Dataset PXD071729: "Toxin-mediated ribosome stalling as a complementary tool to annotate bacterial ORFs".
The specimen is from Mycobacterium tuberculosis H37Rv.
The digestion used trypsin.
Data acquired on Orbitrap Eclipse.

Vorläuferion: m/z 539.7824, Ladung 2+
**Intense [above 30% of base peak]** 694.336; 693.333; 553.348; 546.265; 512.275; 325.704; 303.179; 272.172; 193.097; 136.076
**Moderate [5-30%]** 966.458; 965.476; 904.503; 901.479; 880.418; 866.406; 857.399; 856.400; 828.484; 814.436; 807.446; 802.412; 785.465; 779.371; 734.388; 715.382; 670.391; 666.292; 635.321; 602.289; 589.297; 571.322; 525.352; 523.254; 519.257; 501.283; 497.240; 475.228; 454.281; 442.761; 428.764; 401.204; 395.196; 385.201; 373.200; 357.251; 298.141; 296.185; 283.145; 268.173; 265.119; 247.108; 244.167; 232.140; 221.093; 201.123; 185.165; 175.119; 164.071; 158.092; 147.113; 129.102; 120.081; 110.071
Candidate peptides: {"ISVLM(+15.99)TENR": "90%"}
Mods: oxidation on M5
Formula: C44H79N13O16S
Theoretical neutral mass: 1077.5488 Da
Precursor mass error: +1.3 ppm
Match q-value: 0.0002
Protein: Conserved protein (Rv2406c, P71737)
Species: Mycobacterium tuberculosis
Precursor neutral mass: 1077.550 Da
Order not shown by the fragments: T6-N8
Fragment annotation:
- 158.092: y1-NH3
- 175.119: y1
- 201.123: b2
- 519.257: y4
- 602.289: y5-CH4SO
- 666.292: y5
- 779.371: y6
- 901.479: y8-CH4SO
- 965.476: y8
Probably co-isolated: GYYFAGDGAR, 2+, precursor 538.74. Ions: b2 221.093, y3 303.179, y5 475.228, y6 546.265, y7 693.333, y8 856.400